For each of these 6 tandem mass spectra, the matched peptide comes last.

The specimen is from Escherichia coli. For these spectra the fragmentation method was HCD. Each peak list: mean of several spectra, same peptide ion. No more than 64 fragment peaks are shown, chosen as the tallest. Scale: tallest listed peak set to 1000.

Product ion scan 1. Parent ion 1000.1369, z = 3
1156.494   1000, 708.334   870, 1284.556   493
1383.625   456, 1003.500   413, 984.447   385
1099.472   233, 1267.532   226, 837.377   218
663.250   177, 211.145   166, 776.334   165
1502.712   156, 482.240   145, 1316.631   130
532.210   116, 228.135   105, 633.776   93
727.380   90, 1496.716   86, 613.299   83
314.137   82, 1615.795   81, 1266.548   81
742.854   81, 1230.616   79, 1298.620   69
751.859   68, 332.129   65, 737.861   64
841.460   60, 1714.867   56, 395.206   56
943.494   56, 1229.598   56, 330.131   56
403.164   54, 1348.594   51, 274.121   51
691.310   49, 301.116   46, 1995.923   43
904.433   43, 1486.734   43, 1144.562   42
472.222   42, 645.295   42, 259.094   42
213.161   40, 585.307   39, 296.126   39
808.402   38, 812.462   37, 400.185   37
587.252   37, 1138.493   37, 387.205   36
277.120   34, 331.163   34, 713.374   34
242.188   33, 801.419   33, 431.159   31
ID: AMEEAMIKVPESWIVQGDFEPESGYR
Estimated probability: 0.99
Intensity explained: 89%
What each peak is:
1156.494   1000 = y10, 708.334   870 = y6, 1284.556   493 = y11
1383.625   456 = y12, 1003.500   413 = b9, 984.447   385 = y8
1099.472   233 = y9, 1267.532   226 = y11-17, 837.377   218 = y7
663.250   177 = b6, 211.145   166 = unknown, 776.334   165 = b7
1502.712   156 = b13, 482.240   145 = y4, 1316.631   130 = b12
532.210   116 = b5, 228.135   105 = VQ internal, 633.776   93 = y11-18(2+)
727.380   90 = unknown, 1496.716   86 = y13, 613.299   83 = PESWI internal
314.137   82 = PES internal, 1615.795   81 = b14, 1266.548   81 = y11-18
742.854   81 = b13-18(2+), 1230.616   79 = b11 13C, 1298.620   69 = b12-18
751.859   68 = b13(2+), 332.129   65 = b3, 737.861   64 = unknown
841.460   60 = unknown, 1714.867   56 = b15, 395.206   56 = y3
943.494   56 = unknown, 1229.598   56 = b11, 330.131   56 = EEA internal
403.164   54 = ESW internal, 1348.594   51 = unknown, 274.121   51 = SW internal
691.310   49 = y6-17, 301.116   46 = QGD internal, 1995.923   43 = y17
904.433   43 = b8, 1486.734   43 = unknown, 1144.562   42 = unknown
472.222   42 = unknown, 645.295   42 = unknown, 259.094   42 = EE internal
213.161   40 = IV internal, 585.307   39 = unknown, 296.126   39 = PES-18 internal
808.402   38 = b14(2+), 812.462   37 = unknown, 400.185   37 = VQGD internal
587.252   37 = unknown, 1138.493   37 = y10-18, 387.205   36 = SWI internal
277.120   34 = FE internal, 331.163   34 = unknown, 713.374   34 = unknown
242.188   33 = IK internal, 801.419   33 = unknown, 431.159   31 = unknown

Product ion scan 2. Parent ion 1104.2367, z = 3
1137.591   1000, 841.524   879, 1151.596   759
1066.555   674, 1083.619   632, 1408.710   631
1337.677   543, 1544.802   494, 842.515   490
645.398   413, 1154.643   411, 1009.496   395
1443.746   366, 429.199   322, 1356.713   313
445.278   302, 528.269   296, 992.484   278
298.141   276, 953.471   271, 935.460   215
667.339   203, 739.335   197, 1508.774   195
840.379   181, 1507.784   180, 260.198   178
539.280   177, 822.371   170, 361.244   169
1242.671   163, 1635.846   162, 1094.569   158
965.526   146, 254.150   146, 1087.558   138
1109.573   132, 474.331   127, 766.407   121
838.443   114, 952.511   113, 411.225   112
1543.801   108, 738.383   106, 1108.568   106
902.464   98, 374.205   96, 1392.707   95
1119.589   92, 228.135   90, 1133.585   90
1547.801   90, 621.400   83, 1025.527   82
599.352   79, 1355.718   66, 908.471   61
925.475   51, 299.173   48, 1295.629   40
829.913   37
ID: AHQSSDITLLAPAELQQVAWGENETFLTLK
Estimated probability: 0.99
Intensity explained: 52%
What each peak is:
1137.591   1000 = b11, 841.524   879 = unknown, 1151.596   759 = y10
1066.555   674 = b10, 1083.619   632 = unknown, 1408.710   631 = y12
1337.677   543 = y11, 1544.802   494 = unknown, 842.515   490 = unknown
645.398   413 = unknown, 1154.643   411 = unknown, 1009.496   395 = unknown
1443.746   366 = unknown, 429.199   322 = unknown, 1356.713   313 = unknown
445.278   302 = unknown, 528.269   296 = unknown, 992.484   278 = unknown
298.141   276 = PAE internal, 953.471   271 = b9, 935.460   215 = b9-18
667.339   203 = PAELQQ internal, 739.335   197 = b7, 1508.774   195 = y13 13C
840.379   181 = b8, 1507.784   180 = y13, 260.198   178 = y2
539.280   177 = y9-17(2+), 822.371   170 = b8-18, 361.244   169 = y3
1242.671   163 = unknown, 1635.846   162 = y14, 1094.569   158 = y9
965.526   146 = y8, 254.150   146 = unknown, 1087.558   138 = y19(2+)
1109.573   132 = unknown, 474.331   127 = y4, 766.407   121 = unknown
838.443   114 = b16(2+), 952.511   113 = unknown, 411.225   112 = PAEL internal
1543.801   108 = unknown, 738.383   106 = unknown, 1108.568   106 = unknown
902.464   98 = b17(2+), 374.205   96 = unknown, 1392.707   95 = unknown
1119.589   92 = b11-18, 228.135   90 = QV internal, 1133.585   90 = y10-18
1547.801   90 = b15, 621.400   83 = y5, 1025.527   82 = unknown
599.352   79 = unknown, 1355.718   66 = unknown, 908.471   61 = unknown
925.475   51 = a9, 299.173   48 = QVA internal, 1295.629   40 = unknown
829.913   37 = b16-17(2+)

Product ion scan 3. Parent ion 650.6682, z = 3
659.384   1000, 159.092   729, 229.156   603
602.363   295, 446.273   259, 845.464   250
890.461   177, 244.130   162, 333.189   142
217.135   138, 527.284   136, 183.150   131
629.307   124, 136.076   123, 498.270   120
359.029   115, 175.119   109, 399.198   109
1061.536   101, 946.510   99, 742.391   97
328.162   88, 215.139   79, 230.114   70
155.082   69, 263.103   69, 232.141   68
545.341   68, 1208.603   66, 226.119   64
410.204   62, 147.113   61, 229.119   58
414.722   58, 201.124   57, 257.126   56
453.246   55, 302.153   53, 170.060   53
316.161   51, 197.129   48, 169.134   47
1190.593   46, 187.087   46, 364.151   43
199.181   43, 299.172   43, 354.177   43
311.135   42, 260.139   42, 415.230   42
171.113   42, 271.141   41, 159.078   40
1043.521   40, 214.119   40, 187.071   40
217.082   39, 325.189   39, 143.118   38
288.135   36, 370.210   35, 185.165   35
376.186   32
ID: AGAQAVMIFDTWGGVLTGR
Estimated probability: 0.99
Intensity explained: 66%
What each peak is:
659.384   1000 = y7, 159.092   729 = W immonium, 229.156   603 = unknown
602.363   295 = y6, 446.273   259 = y4, 845.464   250 = y8
890.461   177 = unknown, 244.130   162 = unknown, 333.189   142 = y3
217.135   138 = unknown, 527.284   136 = unknown, 183.150   131 = unknown
629.307   124 = b7, 136.076   123 = unknown, 498.270   120 = b6
359.029   115 = unknown, 175.119   109 = y1, 399.198   109 = b5
1061.536   101 = y10, 946.510   99 = y9, 742.391   97 = b8
328.162   88 = b4, 215.139   79 = LT internal, 230.114   70 = unknown
155.082   69 = unknown, 263.103   69 = FD internal, 232.141   68 = y2
545.341   68 = y5, 1208.603   66 = y11, 226.119   64 = unknown
410.204   62 = unknown, 147.113   61 = unknown, 229.119   58 = unknown
414.722   58 = y8-17(2+), 201.124   57 = unknown, 257.126   56 = GAQ internal
453.246   55 = unknown, 302.153   53 = AVM internal, 170.060   53 = unknown
316.161   51 = y3-17, 197.129   48 = LT-18 internal, 169.134   47 = unknown
1190.593   46 = y11-18, 187.087   46 = unknown, 364.151   43 = FDT internal
199.181   43 = unknown, 299.172   43 = QAV internal, 354.177   43 = unknown
311.135   42 = b4-17, 260.139   42 = TW-28 internal, 415.230   42 = y8-17(2+) 13C
171.113   42 = AV internal, 271.141   41 = AQA internal, 159.078   40 = TG internal
1043.521   40 = y10-18, 214.119   40 = GGV internal, 187.071   40 = unknown
217.082   39 = DT internal, 325.189   39 = unknown, 143.118   38 = AV-28 internal
288.135   36 = TW internal, 370.210   35 = AQAV internal, 185.165   35 = unknown
376.186   32 = IFD internal

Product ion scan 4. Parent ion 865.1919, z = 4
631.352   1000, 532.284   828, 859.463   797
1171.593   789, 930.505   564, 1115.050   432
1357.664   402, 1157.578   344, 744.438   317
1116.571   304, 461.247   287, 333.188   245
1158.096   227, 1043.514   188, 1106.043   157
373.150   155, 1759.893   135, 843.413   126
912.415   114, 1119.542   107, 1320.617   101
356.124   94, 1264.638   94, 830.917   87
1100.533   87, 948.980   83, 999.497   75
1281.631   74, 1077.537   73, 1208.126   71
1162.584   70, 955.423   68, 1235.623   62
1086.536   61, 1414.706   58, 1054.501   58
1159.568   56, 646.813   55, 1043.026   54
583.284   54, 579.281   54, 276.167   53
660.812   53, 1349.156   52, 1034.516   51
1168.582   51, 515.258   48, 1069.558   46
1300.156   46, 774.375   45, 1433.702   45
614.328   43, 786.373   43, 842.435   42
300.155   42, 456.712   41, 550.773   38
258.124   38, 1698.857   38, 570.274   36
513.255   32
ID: AGTVRDDAGSLGGYLNLVHTSSGLWADIVAQGTR
Estimated probability: 0.99
Intensity explained: 86%
What each peak is:
631.352   1000 = y6, 532.284   828 = y5, 859.463   797 = y8
1171.593   789 = b24(2+), 930.505   564 = y9, 1115.050   432 = b23(2+)
1357.664   402 = b27(2+), 1157.578   344 = unknown, 744.438   317 = y7
1116.571   304 = y10, 461.247   287 = y4, 333.188   245 = y3
1158.096   227 = unknown, 1043.514   188 = b11, 1106.043   157 = b23-18(2+)
373.150   155 = WAD internal, 1759.893   135 = b18, 843.413   126 = unknown
912.415   114 = b10-18, 1119.542   107 = unknown, 1320.617   101 = b14
356.124   94 = unknown, 1264.638   94 = b25(2+), 830.917   87 = b17(2+)
1100.533   87 = b12, 948.980   83 = b19(2+), 999.497   75 = b20(2+)
1281.631   74 = unknown, 1077.537   73 = b22-18(2+), 1208.126   71 = y23(2+)
1162.584   70 = b24-18(2+), 955.423   68 = unknown, 1235.623   62 = unknown
1086.536   61 = b22(2+), 1414.706   58 = unknown, 1054.501   58 = unknown
1159.568   56 = unknown, 646.813   55 = unknown, 1043.026   54 = b21(2+)
583.284   54 = b6-17, 579.281   54 = b13(2+), 276.167   53 = y2
660.812   53 = b14(2+), 1349.156   52 = b27-17(2+), 1034.516   51 = b21-17(2+)
1168.582   51 = unknown, 515.258   48 = y5-17, 1069.558   46 = unknown
1300.156   46 = b26(2+), 774.375   45 = b16(2+), 1433.702   45 = b15
614.328   43 = y6-17, 786.373   43 = b8, 842.435   42 = y8-17
300.155   42 = ADI internal, 456.712   41 = b10-18(2+), 550.773   38 = b12(2+)
258.124   38 = WA internal, 1698.857   38 = y16, 570.274   36 = b13-18(2+)
513.255   32 = b11-18(2+)

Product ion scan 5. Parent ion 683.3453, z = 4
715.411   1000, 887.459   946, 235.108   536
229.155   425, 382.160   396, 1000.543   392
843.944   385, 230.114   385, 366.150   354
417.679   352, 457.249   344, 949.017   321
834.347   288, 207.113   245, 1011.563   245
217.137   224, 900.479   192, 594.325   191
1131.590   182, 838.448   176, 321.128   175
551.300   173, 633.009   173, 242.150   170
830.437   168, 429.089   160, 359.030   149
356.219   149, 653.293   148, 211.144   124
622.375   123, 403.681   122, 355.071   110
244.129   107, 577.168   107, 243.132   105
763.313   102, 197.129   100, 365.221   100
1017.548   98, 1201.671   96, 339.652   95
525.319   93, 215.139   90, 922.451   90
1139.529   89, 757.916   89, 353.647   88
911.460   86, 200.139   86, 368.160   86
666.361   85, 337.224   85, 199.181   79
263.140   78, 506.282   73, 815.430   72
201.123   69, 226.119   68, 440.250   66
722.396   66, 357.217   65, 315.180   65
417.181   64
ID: AGTHDSHGAPLGDAEIALTREQLGWK
Estimated probability: 0.90
Intensity explained: 27%
What each peak is:
715.411   1000 = unknown, 887.459   946 = unknown, 235.108   536 = unknown
229.155   425 = unknown, 382.160   396 = b8(2+), 1000.543   392 = unknown
843.944   385 = y15(2+), 230.114   385 = b3, 366.150   354 = unknown
417.679   352 = b9(2+), 457.249   344 = unknown, 949.017   321 = y17(2+)
834.347   288 = b9, 207.113   245 = unknown, 1011.563   245 = unknown
217.137   224 = unknown, 900.479   192 = y16(2+), 594.325   191 = unknown
1131.590   182 = unknown, 838.448   176 = unknown, 321.128   175 = unknown
551.300   173 = unknown, 633.009   173 = y17(3+), 242.150   170 = unknown
830.437   168 = unknown, 429.089   160 = unknown, 359.030   149 = unknown
356.219   149 = unknown, 653.293   148 = unknown, 211.144   124 = unknown
622.375   123 = unknown, 403.681   122 = unknown, 355.071   110 = unknown
244.129   107 = unknown, 577.168   107 = unknown, 243.132   105 = unknown
763.313   102 = b8, 197.129   100 = unknown, 365.221   100 = unknown
1017.548   98 = y8, 1201.671   96 = y10, 339.652   95 = unknown
525.319   93 = unknown, 215.139   90 = unknown, 922.451   90 = unknown
1139.529   89 = unknown, 757.916   89 = y13(2+), 353.647   88 = b7(2+)
911.460   86 = unknown, 200.139   86 = unknown, 368.160   86 = unknown
666.361   85 = unknown, 337.224   85 = unknown, 199.181   79 = unknown
263.140   78 = unknown, 506.282   73 = unknown, 815.430   72 = y14(2+)
201.123   69 = unknown, 226.119   68 = GAP internal, 440.250   66 = unknown
722.396   66 = y12(2+), 357.217   65 = unknown, 315.180   65 = y2-18
417.181   64 = unknown

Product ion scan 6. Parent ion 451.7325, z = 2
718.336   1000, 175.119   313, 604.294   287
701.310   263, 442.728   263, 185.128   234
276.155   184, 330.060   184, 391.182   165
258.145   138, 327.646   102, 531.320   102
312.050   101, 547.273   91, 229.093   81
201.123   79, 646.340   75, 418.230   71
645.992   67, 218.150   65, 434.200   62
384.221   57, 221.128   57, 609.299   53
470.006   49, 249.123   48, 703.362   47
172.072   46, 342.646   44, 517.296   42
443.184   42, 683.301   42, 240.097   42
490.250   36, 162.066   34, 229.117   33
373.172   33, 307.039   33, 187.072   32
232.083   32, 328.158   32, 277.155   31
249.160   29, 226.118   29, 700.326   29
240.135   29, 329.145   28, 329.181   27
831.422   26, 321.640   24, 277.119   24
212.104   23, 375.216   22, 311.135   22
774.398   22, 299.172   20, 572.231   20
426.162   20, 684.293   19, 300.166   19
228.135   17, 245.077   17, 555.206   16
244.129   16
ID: AINGGVDEK
Estimated probability: 0.99
Intensity explained: 58%
What each peak is:
718.336   1000 = y7, 175.119   313 = unknown, 604.294   287 = y6
701.310   263 = y7-17, 442.728   263 = precursor-18(2+), 185.128   234 = b2
276.155   184 = y2, 330.060   184 = unknown, 391.182   165 = y3
258.145   138 = y2-18, 327.646   102 = unknown, 531.320   102 = unknown
312.050   101 = unknown, 547.273   91 = y5, 229.093   81 = NGG internal
201.123   79 = unknown, 646.340   75 = unknown, 418.230   71 = unknown
645.992   67 = unknown, 218.150   65 = unknown, 434.200   62 = unknown
384.221   57 = unknown, 221.128   57 = unknown, 609.299   53 = b7-18
470.006   49 = unknown, 249.123   48 = unknown, 703.362   47 = unknown
172.072   46 = NG internal, 342.646   44 = unknown, 517.296   42 = unknown
443.184   42 = unknown, 683.301   42 = unknown, 240.097   42 = unknown
490.250   36 = y4, 162.066   34 = unknown, 229.117   33 = unknown
373.172   33 = y3-18, 307.039   33 = unknown, 187.072   32 = unknown
232.083   32 = unknown, 328.158   32 = NGGV internal, 277.155   31 = y2 13C
249.160   29 = unknown, 226.118   29 = unknown, 700.326   29 = y7-18
240.135   29 = unknown, 329.145   28 = GGVD internal, 329.181   27 = unknown
831.422   26 = y8, 321.640   24 = unknown, 277.119   24 = unknown
212.104   23 = unknown, 375.216   22 = unknown, 311.135   22 = unknown
774.398   22 = unknown, 299.172   20 = b3, 572.231   20 = unknown
426.162   20 = unknown, 684.293   19 = unknown, 300.166   19 = unknown
228.135   17 = IN internal, 245.077   17 = DE internal, 555.206   16 = unknown
244.129   16 = unknown